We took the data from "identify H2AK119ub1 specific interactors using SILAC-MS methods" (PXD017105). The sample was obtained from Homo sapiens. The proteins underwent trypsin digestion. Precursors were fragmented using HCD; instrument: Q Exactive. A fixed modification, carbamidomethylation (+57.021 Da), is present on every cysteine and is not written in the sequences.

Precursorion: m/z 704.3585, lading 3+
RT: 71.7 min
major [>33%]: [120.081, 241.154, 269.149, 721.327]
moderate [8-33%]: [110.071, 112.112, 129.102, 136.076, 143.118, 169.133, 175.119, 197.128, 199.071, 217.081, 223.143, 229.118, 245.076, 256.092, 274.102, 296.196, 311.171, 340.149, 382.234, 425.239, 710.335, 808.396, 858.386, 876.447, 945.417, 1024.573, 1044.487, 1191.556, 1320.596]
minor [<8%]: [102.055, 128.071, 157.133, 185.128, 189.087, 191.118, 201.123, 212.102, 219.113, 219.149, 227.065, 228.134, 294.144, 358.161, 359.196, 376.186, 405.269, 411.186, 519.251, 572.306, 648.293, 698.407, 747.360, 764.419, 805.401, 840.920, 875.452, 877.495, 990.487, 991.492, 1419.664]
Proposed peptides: {"(+26.02)-ELLNPVVEFVSHPSTTCR": "85%"}
Modifications: an acetaldehyde adduct on the N-terminus | Monoisotopic mass: 2110.0517 Da | Bonds covered: 11 of 17 | Protein's organism: Homo sapiens | Residues the ladder does not order: E1-L2, P5-V6, P13-C17
Annotation: [(241.154, "a2"), (269.149, "b2"), (120.081, "F immonium"), (721.327, "y6"), (945.417, "y8"), (197.128, "internal-PV"), (169.133, "internal-PV-28"), (175.119, "y1"), (808.396, "y14^2"), (110.071, "H immonium"), (858.386, "y7"), (1320.596, "y11"), (229.118, "internal-VE"), (1191.556, "y10"), (1044.487, "y9"), (296.196, "internal-PVV"), (425.239, "internal-PVVE"), (311.171, "internal-NPV"), (710.335, "y12^2"), (382.234, "b3"), (1419.664, "y12"), (212.102, "internal-NP"), (201.123, "internal-VE-28"), (102.055, "E immonium"), (376.186, "internal-VEF"), (228.134, "internal-LN"), (572.306, "internal-PVVEF"), (189.087, "internal-ST"), (128.071, "a1")]